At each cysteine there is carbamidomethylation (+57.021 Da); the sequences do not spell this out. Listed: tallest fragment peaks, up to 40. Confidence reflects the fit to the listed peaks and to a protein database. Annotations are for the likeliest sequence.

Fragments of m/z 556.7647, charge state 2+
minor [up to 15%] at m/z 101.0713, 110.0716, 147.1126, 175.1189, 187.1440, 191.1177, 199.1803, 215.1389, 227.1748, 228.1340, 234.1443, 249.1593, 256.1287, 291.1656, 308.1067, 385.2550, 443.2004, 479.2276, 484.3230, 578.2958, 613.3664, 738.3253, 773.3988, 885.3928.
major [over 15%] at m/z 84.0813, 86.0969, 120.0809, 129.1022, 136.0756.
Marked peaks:
  147.1126 y1
  234.1443 y2
  291.1656 y3
  479.2276 y5
  578.2958 y6
  738.3253 y7
  885.3928 y8
  443.2004 y8++
  228.1340 b3
  129.1022 y1-H2O
  101.0713 a2
  84.0813 imm K-NH3
  120.0809 imm F
Interpretation: AGVFCVGMGSK
Confidence in the match: 99%
PTMs: only the fixed ones; Explained intensity: 45%; Bonds covered: 7 of 10; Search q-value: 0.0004; Observed mass: 1111.515 Da; Residues the ladder does not order: A1-V3, G7-M8

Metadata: Proteolytic enzyme: trypsin. The data come from Q Exactive HF.